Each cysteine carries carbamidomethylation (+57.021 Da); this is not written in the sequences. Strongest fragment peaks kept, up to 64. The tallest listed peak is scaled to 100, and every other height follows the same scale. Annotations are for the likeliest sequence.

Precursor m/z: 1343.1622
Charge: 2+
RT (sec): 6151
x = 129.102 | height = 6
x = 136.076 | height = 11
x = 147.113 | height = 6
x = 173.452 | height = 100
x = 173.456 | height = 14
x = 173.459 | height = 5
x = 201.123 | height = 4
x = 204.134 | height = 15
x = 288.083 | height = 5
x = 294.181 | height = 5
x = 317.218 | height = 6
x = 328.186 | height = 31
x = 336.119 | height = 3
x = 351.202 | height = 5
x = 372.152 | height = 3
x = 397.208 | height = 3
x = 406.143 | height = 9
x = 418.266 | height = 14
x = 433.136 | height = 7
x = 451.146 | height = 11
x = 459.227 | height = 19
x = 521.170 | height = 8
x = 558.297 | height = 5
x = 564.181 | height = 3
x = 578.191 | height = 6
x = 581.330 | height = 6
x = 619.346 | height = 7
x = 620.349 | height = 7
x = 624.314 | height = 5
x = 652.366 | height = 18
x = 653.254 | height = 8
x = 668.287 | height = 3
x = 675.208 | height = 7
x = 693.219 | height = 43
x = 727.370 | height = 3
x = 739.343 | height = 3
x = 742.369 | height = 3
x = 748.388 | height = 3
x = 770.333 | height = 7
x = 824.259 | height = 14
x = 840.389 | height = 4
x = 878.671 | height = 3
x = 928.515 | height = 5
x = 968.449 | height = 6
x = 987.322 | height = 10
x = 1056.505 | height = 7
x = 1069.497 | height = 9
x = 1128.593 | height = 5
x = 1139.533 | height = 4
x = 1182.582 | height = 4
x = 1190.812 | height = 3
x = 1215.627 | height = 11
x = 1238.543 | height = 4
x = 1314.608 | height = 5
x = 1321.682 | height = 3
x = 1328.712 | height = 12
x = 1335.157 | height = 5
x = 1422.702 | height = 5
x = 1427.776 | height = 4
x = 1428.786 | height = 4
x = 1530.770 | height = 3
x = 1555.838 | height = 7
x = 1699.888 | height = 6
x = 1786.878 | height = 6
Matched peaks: 1069.497 y10 | 770.333 b8-17 | 129.102 y1-18 | 147.113 y1 | 968.449 y9 | 351.202 y3 | 624.314 y5 | 294.181 y2 | 840.389 y7 | 1182.582 y11 | 1139.533 b12-17 | 739.343 y6 | 372.152 b3
Peptide matches:
1. QNEGTTGVIANAFSLITGATDSWGFK, 90%
PTMs: none | Theoretical neutral mass: 2684.3082 Da | Explained intensity: 11% | Backbone bonds with an ion: 10 of 25 | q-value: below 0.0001 | Species: Sulfurospirillum multivorans | Precursor neutral mass: 2684.310 Da

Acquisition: Species in the dataset: Sulfurospirillum multivorans and Sulfurospirillum cavolei NBRC 109482. Sample details: material: cells; extract: crude extract, short SDS gel cleanup. The proteins underwent trypsin digestion. The spectra come from Orbitrap Fusion, and fragmentation was by HCD.